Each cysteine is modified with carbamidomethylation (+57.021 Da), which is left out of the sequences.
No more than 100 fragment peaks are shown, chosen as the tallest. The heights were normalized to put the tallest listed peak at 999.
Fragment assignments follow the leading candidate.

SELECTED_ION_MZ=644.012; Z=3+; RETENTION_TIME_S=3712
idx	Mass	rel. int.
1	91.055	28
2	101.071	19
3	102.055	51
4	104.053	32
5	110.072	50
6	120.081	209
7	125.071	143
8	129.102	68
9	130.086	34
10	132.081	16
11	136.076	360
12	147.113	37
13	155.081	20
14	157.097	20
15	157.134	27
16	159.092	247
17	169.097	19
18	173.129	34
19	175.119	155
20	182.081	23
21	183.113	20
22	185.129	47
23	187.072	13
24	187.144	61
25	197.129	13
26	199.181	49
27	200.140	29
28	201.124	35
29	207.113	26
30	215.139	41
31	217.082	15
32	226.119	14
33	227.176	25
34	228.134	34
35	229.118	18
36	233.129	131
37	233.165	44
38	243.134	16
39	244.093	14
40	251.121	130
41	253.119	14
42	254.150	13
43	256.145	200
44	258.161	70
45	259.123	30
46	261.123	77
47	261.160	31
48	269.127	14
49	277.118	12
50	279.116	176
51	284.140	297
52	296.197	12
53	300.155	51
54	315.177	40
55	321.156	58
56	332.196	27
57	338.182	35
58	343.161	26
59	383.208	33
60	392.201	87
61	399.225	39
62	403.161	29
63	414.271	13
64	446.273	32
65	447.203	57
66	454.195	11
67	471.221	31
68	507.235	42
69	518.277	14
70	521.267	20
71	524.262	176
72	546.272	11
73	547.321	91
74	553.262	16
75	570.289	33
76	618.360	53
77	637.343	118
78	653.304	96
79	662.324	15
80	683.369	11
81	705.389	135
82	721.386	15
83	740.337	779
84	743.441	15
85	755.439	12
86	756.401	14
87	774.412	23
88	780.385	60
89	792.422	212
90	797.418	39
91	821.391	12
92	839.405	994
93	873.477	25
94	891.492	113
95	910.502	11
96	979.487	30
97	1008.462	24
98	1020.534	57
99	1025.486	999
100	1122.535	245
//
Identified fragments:
- 175.119: y1 +R
- 446.273: y4 +SLA
- 547.321: y5 +T
- 618.360: y6 +A
- 705.389: y7 +S
- 792.422: y8 +S
- 891.492: y9 +V
- 1020.534: y10 +E
- 157.097: b2 +VG
- 228.134: b3 +A
- 471.221: b5 +NE
- 570.289: b6 +V
- 683.369: b7 +L
- 797.418: b8 +N
- 910.502: b9 +I
- 774.412: y8-H2O
- 873.477: y9-H2O
- 454.195: b5-NH3
- 553.262: b6-NH3
- 780.385: b8-NH3
- 129.102: a2
- 200.140: a3
- 102.055: imm. E
ID: VGANEVLNIEVSSATSLAR
Assignment confidence: confident, 99%
Mods: none | Calculated mass: 1929.0167 Da | Backbone bonds with an ion: 14 of 18 | Source protein: TrkA N-terminal domain protein (FUT82_11410, A0A0B7GW98) | Location: 114-132 | Neutral mass: 1929.014 Da | Order not fixed by the main ion series: V1-G2, N4-E5, S16-A18
Another precursor seems to contribute: YPWVSEWYR, 2+, precursor 643.30. Ions: b2 261.123, y2 338.182, b3 447.203, y3 524.262, b4 546.272, y4 653.304, y5 740.337, y6 839.405, y7 1025.486, y8 1122.535

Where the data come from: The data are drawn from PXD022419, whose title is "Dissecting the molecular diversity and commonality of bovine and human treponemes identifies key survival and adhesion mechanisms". Conditions of this sample: organism: Treponema phagedenis; material: cell pellet. Digestion enzyme: trypsin. Which instrument? Q Exactive.